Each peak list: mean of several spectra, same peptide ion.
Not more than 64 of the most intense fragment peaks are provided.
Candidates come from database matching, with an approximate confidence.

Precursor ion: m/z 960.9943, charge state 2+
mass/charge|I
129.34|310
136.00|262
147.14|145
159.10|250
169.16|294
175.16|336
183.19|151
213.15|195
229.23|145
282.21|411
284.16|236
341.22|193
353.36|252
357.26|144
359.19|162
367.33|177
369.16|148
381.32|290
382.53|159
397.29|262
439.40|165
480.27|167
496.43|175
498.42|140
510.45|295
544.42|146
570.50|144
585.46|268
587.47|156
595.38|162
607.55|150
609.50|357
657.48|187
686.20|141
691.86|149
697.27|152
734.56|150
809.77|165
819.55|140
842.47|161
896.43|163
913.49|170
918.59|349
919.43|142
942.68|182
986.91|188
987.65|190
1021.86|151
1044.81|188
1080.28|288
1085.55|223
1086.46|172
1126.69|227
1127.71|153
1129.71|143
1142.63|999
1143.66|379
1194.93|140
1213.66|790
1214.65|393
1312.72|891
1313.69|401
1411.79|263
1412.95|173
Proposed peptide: LDPALVVAGGGEVSYNGFR
Certainty: 99%
Modifications: none
Theoretical neutral mass: 1919.9741 Da
Explained intensity: 41%
Bonds covered: 9 of 18
Order taken from the database: L1-D2, P3-A4, G10-E12, V13-F18
Fragment ions: 175.16 is y1 | 229.23 is b2 | 397.29 is b4 | 510.45 is b5 | 607.55 is y12^2+ | 609.50 is b6 | 842.47 is y7 | 1085.55 is y10 | 1086.46 is y10 isotope | 1142.63 is y11 | 1143.66 is y11 isotope | 1213.66 is y12 | 1214.65 is y12 isotope | 1312.72 is y13 | 1313.69 is y13 isotope | 1411.79 is y14 | 1412.95 is y14 isotope

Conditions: The sample derives from Zea mays. Fragmentation = HCD. Fragments were measured at unit resolution, so match them within 0.5 m/z.